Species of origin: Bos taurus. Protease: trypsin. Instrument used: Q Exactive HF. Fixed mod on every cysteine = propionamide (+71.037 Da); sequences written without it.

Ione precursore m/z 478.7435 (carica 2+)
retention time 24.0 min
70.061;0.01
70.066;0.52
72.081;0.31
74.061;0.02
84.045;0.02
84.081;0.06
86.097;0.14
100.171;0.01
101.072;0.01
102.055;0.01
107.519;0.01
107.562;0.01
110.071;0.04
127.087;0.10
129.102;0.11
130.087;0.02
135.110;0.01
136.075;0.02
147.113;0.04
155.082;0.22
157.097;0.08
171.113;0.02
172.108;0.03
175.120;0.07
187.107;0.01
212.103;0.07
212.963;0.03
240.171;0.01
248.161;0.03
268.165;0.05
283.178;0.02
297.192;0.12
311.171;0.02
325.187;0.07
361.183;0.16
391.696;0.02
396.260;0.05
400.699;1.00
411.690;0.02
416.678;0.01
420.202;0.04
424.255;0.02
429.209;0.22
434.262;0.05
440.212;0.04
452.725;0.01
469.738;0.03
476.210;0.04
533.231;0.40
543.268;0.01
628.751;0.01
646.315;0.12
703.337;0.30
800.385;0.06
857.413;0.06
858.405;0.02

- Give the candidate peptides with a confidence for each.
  {"VGPGLGDGER": "very strong, 99%"}

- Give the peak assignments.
  imm(P) (70.066), imm(V) (72.081), imm(E-H2O) (84.045), imm(L/I) (86.097), imm(E) (102.055), int(GP-CO) (127.087), a2 (129.102), int(GP) (155.082), b2 (157.097), int(GL) (171.113), y1 (175.120), int(GPG) (212.103), int(PGL) (268.165), a4 (283.178), b4 (311.171), int(GPGL) (325.187), y3 (361.183), y8-H2O^2+ (391.696), a5 (396.260), y8^2+ (400.699), y9-H2O^2+ (420.202), b5 (424.255), y9^2+ (429.209), int(PGLGD) (440.212), p-H2O^2+ (469.738), y4 (476.210), y5 (533.231), y6 (646.315), y7 (703.337), y8 (800.385), y9 (857.413)

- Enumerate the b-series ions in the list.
  b2, b4 and b5.

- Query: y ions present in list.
  y1, y3, y4, y5, y6, y7, y8 and y9.